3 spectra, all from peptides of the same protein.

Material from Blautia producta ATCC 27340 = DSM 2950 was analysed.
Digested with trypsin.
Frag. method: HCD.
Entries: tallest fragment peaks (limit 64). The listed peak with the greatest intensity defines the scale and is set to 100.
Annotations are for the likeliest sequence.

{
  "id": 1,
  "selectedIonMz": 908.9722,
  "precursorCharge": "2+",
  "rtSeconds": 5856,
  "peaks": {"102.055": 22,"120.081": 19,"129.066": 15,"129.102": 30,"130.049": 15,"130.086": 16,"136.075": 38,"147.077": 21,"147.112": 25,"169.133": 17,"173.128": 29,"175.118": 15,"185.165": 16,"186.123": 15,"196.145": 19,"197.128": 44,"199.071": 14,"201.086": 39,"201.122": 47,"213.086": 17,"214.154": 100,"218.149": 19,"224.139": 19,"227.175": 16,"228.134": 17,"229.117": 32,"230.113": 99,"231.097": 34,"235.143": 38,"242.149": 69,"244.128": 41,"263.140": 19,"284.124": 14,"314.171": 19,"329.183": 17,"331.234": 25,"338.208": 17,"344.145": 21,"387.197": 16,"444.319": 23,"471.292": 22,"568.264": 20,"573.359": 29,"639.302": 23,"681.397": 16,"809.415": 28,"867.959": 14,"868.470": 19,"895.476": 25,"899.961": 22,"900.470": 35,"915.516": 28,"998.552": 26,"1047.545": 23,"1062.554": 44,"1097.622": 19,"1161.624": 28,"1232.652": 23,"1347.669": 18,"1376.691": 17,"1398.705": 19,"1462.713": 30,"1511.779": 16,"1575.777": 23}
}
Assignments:
mz,ion
147.112,y1
218.149,y2
331.234,y3
444.319,y4
573.359,y5
915.516,y8
1062.554,y9
1161.624,y10
1232.652,y11
1347.669,y12
1462.713,y13
1575.777,y14
242.149,b2
129.102,y1-H2O
130.086,y1-NH3
201.122,y2-NH3
998.552,y9-CH4SO
1097.622,y10-CH4SO
1398.705,y13-CH4SO
224.139,b2-H2O
338.208,b3-NH3
568.264,b5-NH3
639.302,b6-NH3
214.154,a2
899.961,p-H2O^2+
900.470,p-NH3^2+
227.175,internal-II
229.117,internal-ID
344.145,internal-IDD
102.055,E immonium
Possible peptides:
1. QIIDDAVM(ox)ENVEILAK, probability 99%

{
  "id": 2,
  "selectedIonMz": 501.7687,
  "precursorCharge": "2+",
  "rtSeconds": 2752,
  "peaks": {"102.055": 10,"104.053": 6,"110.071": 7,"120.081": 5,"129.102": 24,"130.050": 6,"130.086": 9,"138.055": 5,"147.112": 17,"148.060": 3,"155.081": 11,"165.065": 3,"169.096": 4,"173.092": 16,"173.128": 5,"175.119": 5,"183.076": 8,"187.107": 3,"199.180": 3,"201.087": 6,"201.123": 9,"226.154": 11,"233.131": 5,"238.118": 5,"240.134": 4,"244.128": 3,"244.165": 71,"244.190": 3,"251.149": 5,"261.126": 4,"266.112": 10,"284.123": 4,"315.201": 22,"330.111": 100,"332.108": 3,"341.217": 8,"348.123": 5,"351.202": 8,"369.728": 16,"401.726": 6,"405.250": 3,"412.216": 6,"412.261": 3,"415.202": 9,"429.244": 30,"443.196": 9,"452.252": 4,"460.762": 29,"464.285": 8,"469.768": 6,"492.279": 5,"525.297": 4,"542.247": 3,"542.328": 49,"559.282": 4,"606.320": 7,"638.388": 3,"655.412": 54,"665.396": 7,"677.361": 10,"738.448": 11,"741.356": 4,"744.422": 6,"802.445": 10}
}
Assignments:
mz,ion
147.112,y1
244.165,y2
315.201,y3
429.244,y4
542.328,y5
655.412,y6
802.445,y7
401.726,y7^2+
201.087,b2
348.123,b3
129.102,y1-H2O
130.086,y1-NH3
226.154,y2-H2O
412.216,y4-NH3
525.297,y5-NH3
638.388,y6-NH3
738.448,y7-CH4SO
369.728,y7-CH4SO^2+
183.076,b2-H2O
284.123,b3-CH4SO
330.111,b3-H2O
443.196,b4-H2O
741.356,b7-H2O
102.055,a1
173.092,a2
469.768,p-CH4SO^2+
169.096,internal-AP
233.131,internal-M(ox)L-CO
261.126,internal-M(ox)L
341.217,internal-LLN
104.053,M immonium
Possible peptides:
1. EAM(ox)LLNAPK, probability 99%

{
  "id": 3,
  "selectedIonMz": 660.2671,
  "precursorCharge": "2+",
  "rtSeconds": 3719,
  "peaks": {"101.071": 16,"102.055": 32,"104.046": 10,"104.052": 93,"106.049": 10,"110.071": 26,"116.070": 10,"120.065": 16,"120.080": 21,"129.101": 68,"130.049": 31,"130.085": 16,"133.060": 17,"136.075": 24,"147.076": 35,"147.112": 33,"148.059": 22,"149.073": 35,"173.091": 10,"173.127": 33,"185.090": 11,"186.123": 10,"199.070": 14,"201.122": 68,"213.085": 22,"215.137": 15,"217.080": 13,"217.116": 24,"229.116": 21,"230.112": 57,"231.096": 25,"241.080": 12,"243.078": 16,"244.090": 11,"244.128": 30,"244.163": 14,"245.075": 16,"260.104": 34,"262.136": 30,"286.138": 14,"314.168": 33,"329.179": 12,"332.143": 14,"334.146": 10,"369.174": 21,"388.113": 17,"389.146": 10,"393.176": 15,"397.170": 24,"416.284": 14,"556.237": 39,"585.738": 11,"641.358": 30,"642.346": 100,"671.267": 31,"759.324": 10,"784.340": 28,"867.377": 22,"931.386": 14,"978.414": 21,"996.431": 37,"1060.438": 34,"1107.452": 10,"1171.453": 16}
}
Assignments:
mz,ion
147.112,y1
262.136,y2
393.176,y3
556.237,y4
671.267,y5
784.340,y6
931.386,y7
1060.438,y8
260.104,b2
389.146,b3
129.101,y1-H2O
130.085,y1-NH3
244.128,y2-H2O
996.431,y8-CH4SO
1171.453,y9-NH3
585.738,y9-H2O^2+
243.078,b2-NH3
101.071,Q immonium
102.055,E immonium
104.052,M immonium
136.075,Y immonium
Possible peptides:
1. MQEM(ox)LDYMDK, probability 99%

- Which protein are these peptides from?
  Aspartyl/glutamyl-tRNA(Asn/Gln) amidotransferase subunit C (gatC, A0ABX6J8X1).

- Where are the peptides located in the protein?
  QIIDDAVMENVEILAK (4-19), MQEMLDYMDK (34-43), EAMLLNAPK (77-85).

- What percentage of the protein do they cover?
  Residue count: 35 covered of 98 total (36%).